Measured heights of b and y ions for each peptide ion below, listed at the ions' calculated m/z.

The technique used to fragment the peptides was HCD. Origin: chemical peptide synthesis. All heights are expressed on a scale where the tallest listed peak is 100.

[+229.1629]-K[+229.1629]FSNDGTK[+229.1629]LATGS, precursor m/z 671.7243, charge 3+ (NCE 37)
163.071	4	y2
264.119	4	y3
294.218	15	b1^2+
367.752	9	b2^2+
411.268	10	b3^2+
468.289	16	b4^2+
525.803	100	b5^2+
554.314	15	b6^2+
587.428	10	b1
604.837	13	b7^2+
783.466	15	b8^2+
805.498	7	y6
840.008	6	b9^2+
906.546	4	y7
935.571	5	b4
963.567	24	y8
1050.598	10	b5
1078.594	5	y9
1192.637	4	y10
1208.668	5	b7
1279.669	3	y11

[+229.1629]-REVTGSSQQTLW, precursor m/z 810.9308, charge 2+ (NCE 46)
205.097	100	y1
318.181	18	y2
386.271	88	b1
430.245	51	b6^2+
473.761	55	b7^2+
515.314	54	b2
537.791	95	b8^2+
601.820	23	b9^2+
614.382	19	b3
715.430	13	b4
772.451	33	b5
859.484	32	b6
946.516	64	b7
1074.574	46	b8
1202.633	5	b9

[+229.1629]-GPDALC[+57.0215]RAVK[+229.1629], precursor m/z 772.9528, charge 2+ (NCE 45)
287.192	31	b1
376.276	72	y1
475.344	22	y2
499.271	100	b3
500.266	28	b7^2+
523.821	15	y7^2+
546.381	26	y3
570.308	35	b4
683.393	27	b5
702.482	6	y4
843.423	11	b6
975.597	5	y6
999.524	6	b7
1046.634	38	y7
1258.714	8	y9

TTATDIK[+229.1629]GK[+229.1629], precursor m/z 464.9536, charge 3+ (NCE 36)
203.103	16	b2
274.140	2	b3
376.276	18	y1
395.781	48	y3^2+
433.297	29	y2
452.323	66	y4^2+
509.837	47	y5^2+
560.361	76	y6^2+
595.879	100	y7^2+
646.403	11	y8^2+
790.555	1	y3

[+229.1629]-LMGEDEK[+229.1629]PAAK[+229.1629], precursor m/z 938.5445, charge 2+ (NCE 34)
343.254	53	b1
376.276	36	y1
447.313	23	y2
474.295	23	b2
486.834	18	y5^2+
531.316	8	b3
551.355	52	y6^2+
608.869	10	y7^2+
615.403	100	y4
631.347	17	b7^2+
660.359	16	b4
673.390	3	y8^2+
679.873	3	b8^2+
701.901	14	y9^2+
715.392	13	b9^2+
750.910	17	b10^2+
767.421	20	y10^2+
775.386	57	b5
904.428	22	b6
972.661	22	y5
1101.703	33	y6
1216.730	11	y7
1261.686	41	b7
1345.773	3	y8
1402.794	19	y9
1429.776	10	b9
1500.813	11	b10
1533.835	17	y10

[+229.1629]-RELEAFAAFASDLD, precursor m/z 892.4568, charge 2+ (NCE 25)
247.129	2	y2
449.188	3	y4
520.225	2	y5
523.795	2	b7^2+
559.314	7	b8^2+
628.398	1	b3
632.848	14	b9^2+
667.293	3	y6
668.367	20	b10^2+
711.883	9	b11^2+
738.330	1	y7
757.441	3	b4
769.396	100	b12^2+
825.938	44	b13^2+
828.478	3	b5
975.546	4	b6
1046.583	4	b7
1117.620	7	b8
1264.689	5	b9
1335.726	3	b10
1422.758	1	b11
1537.785	2	b12

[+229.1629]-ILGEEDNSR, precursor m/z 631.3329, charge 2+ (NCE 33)
175.119	31	y1
262.151	8	y2
343.254	62	b1
376.194	100	y3
456.338	37	b2
491.221	21	y4
513.360	12	b3
620.263	18	y5
642.402	32	b4
749.306	3	y6
771.445	23	b5
806.328	36	y7
886.472	78	b6
919.412	71	y8
1000.515	17	b7
1087.547	15	b8

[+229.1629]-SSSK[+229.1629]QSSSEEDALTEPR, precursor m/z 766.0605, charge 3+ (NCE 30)
175.119	8	y1
272.172	100	y2
317.202	3	b1
401.214	2	y3
424.766	4	b4^2+
488.795	9	b5^2+
502.262	3	y4
532.311	9	b6^2+
575.827	9	b7^2+
615.346	2	y5
619.343	4	b8^2+
683.864	13	b9^2+
686.383	34	y6
748.386	15	b10^2+
801.410	6	y7
805.899	80	b11^2+
841.418	26	b12^2+
897.960	20	b13^2+
903.458	2	y14^2+
930.453	5	y8
946.974	2	y15^2+
948.484	14	b14^2+
976.583	1	b5
990.490	9	y16^2+
1013.005	88	b15^2+
1059.495	3	y9
1061.531	8	b16^2+
1146.527	5	y10
1233.559	4	y11
1320.591	4	y12

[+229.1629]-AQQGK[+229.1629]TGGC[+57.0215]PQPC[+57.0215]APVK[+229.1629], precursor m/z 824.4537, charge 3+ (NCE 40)
301.207	23	b1
376.276	65	y1
429.266	18	b2
450.762	3	y6^2+
475.344	8	y2
486.306	8	b5^2+
536.829	4	b6^2+
557.324	11	b3
565.340	5	b7^2+
572.397	100	y3
593.851	7	b8^2+
614.346	5	b4
643.434	32	y4
673.866	35	b9^2+
722.393	4	b10^2+
786.422	23	b11^2+
803.465	13	y5
900.517	56	y6
914.964	4	b13^2+
971.604	6	b5
1125.629	6	y8
1186.694	5	b8
1346.725	7	b9

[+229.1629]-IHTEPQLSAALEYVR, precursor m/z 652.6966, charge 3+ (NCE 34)
175.119	11	y1
240.660	9	b2^2+
274.187	3	y2
291.184	13	b3^2+
343.254	16	b1
355.705	27	b4^2+
404.232	32	b5^2+
437.251	15	y3
468.261	75	b6^2+
480.313	29	b2
524.803	13	b7^2+
566.293	19	y4
568.319	7	b8^2+
581.361	17	b3
603.838	2	b9^2+
623.843	16	y11^2+
639.356	3	b10^2+
679.377	22	y5
710.403	100	b4
750.414	32	y6
807.456	1	b5
821.452	30	y7
891.485	2	b14^2+
908.484	70	y8
935.515	6	b6
1021.568	37	y9
1048.599	1	b7
1149.626	6	y10
1246.679	9	y11

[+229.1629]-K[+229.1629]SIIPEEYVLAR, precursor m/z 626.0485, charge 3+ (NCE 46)
175.119	60	y1
246.156	12	y2
294.218	20	b1^2+
337.734	100	b2^2+
359.240	11	y3
394.276	61	b3^2+
450.818	44	b4^2+
458.309	10	y4
563.865	27	b6^2+
587.428	18	b1
621.372	28	y5
628.387	31	b7^2+
674.460	27	b2
709.918	6	b8^2+
750.414	23	y6
787.544	18	b3
879.457	17	y7
900.628	18	b4
976.510	59	y8
1089.594	9	y9
1126.724	2	b6
1202.678	4	y10
1255.766	4	b7
1289.710	7	y11

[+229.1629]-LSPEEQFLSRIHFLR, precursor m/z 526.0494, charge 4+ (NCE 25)
175.119	2	y1
343.254	4	b1
396.905	8	y9^3+
421.261	2	y6^2+
430.286	51	b2
435.271	5	y3
439.591	8	y10^3+
464.777	21	y7^2+
482.605	8	y11^3+
521.319	59	y8^2+
556.309	2	b12^3+
557.970	5	y13^3+
572.330	2	y4
594.854	100	y9^2+
656.382	59	b4
658.883	57	y10^2+
723.404	33	y11^2+
765.430	3	b11^2+
785.424	25	b5
787.926	4	y12^2+
913.483	14	b6
1060.551	2	b7

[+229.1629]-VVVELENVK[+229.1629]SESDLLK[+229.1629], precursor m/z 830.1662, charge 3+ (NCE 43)
329.239	100	b1
376.276	66	y1
428.307	67	b2
489.360	21	y2
527.375	29	b3
602.444	31	y3
656.418	38	b4
689.421	4	y8^2+
717.471	4	y4
734.961	6	b9^2+
738.956	2	y9^2+
769.502	13	b5
778.477	2	b10^2+
795.977	5	y10^2+
804.503	9	y5
842.998	2	b11^2+
860.498	2	y11^2+
898.545	13	b6
917.040	3	y12^2+
933.545	4	y6
944.027	11	b13^2+
981.562	2	y13^2+
1000.569	2	b14^2+
1012.588	9	b7
1020.577	11	y7
1031.096	2	y14^2+
1080.630	3	y15^2+
1111.656	5	b8
1377.835	2	y8